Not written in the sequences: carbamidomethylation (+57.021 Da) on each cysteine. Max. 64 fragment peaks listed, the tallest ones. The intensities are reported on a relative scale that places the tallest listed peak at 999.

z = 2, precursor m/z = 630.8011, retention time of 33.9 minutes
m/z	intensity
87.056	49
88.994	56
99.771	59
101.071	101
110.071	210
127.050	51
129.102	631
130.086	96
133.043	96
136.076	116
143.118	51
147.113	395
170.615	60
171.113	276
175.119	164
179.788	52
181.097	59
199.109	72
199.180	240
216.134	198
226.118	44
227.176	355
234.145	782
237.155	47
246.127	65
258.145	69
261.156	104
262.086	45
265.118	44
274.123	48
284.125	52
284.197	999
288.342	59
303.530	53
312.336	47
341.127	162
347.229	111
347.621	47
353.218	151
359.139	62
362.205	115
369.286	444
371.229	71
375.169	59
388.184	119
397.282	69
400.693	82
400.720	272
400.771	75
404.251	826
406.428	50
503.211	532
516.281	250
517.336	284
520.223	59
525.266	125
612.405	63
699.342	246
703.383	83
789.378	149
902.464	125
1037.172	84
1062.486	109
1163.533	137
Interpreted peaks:
| m/z | ion |
|---|---|
| 87.056 | imm. N |
| 129.102 | y1-H2O |
| 130.086 | y1-NH3 |
| 133.043 | imm. C(cam) |
| 136.076 | imm. Y |
| 147.113 | y1 |
| 171.113 | a2 |
| 181.097 | b2-H2O |
| 199.109 | b2 |
| 261.156 | y2 |
| 341.127 | b3-H2O |
| 359.139 | b3 |
| 362.205 | y3 |
| 525.266 | y4 |
| 789.378 | y6 |
| 902.464 | y7 |
| 1062.486 | y8 |
| 1163.533 | y9 |
Match: PTCITYYTNK - 99%
Elemental formula: C56H85N13O18S
Mass error: +1.6 ppm
Cleavages seen: 8 of 9
Protein: Stress-induced-phosphoprotein 1 (G4VPU9)
Position in protein: 37-46
Precursor neutral mass: 1259.588 Da
Cleavage: one end was not made by the enzyme

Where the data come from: Sample species: Schistosoma mansoni. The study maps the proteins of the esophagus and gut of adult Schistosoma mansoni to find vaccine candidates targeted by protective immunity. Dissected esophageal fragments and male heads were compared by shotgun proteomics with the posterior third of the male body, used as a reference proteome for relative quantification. Conditions of this sample: material: esophageal fragment; time: adult, 45 days after mouse infection. Protease used: trypsin.